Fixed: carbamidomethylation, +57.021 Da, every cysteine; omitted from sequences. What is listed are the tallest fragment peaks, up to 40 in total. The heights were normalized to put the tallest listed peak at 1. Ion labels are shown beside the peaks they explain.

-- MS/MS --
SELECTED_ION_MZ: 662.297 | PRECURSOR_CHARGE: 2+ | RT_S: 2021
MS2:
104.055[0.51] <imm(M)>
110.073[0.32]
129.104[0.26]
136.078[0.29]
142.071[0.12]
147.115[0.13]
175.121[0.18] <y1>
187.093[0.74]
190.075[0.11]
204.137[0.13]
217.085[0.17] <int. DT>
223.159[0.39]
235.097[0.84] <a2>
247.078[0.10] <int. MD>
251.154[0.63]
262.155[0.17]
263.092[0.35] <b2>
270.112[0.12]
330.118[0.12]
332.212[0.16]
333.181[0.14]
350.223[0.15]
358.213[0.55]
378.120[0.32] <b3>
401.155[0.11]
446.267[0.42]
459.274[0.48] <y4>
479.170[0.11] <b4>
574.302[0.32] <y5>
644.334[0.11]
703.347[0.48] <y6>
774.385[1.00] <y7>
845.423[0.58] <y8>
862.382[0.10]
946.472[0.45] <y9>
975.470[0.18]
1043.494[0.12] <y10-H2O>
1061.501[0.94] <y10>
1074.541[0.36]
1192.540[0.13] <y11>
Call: MMDTAAEDGNIR (confidence 99%)
Bond coverage: 9 of 11; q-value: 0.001; Observed mass: 1322.579 Da; Cleavage: one end was not made by the enzyme

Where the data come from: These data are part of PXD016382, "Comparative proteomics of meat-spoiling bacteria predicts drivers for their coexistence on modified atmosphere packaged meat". The protease here was trypsin. Spectra were acquired by HCD fragmentation; the instrument was Q Exactive HF-X.